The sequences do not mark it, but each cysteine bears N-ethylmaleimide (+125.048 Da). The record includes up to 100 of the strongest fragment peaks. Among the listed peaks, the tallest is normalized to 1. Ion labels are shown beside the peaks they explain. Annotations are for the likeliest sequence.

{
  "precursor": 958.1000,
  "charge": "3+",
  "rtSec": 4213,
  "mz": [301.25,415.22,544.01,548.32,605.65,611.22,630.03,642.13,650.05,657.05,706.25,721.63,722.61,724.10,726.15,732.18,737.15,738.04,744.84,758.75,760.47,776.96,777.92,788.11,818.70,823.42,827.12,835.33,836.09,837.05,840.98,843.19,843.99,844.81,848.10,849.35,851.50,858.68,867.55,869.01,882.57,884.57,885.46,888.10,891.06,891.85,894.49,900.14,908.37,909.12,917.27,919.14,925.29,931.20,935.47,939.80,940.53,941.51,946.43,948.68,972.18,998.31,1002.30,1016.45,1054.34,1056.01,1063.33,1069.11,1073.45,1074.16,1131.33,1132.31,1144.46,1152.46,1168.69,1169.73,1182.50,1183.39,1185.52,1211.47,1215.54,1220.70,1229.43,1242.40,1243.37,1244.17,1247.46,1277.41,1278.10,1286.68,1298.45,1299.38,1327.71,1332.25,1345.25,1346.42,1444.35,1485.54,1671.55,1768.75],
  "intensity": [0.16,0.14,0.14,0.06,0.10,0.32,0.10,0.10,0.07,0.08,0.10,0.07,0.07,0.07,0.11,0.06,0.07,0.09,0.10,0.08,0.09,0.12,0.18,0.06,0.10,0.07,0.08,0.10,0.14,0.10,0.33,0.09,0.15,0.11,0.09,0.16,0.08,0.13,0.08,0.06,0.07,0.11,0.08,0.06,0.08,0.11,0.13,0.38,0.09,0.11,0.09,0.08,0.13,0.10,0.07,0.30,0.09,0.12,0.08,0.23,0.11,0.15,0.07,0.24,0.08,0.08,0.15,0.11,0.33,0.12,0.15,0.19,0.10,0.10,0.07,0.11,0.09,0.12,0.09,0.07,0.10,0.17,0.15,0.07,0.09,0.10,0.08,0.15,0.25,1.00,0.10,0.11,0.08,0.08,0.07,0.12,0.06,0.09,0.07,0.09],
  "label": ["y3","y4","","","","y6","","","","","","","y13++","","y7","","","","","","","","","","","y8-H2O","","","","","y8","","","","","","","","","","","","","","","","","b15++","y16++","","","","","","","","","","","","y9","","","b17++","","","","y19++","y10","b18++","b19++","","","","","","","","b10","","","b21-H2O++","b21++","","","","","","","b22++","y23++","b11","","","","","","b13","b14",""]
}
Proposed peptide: YLNDETAHLQNEGWQTMDDPVNPGK
Reliability: confident
Close rivals: -
Theoretical neutral mass: 2871.2770 Da | Share of listed intensity explained: 36% | Precursor neutral mass: 2871.278 Da

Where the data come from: Proteolysis was carried out with trypsin. The mass spectrometer used was Orbitrap Fusion Lumos, with CID as the fragmentation method. Fragments were measured at unit resolution, so match them within 0.5 m/z.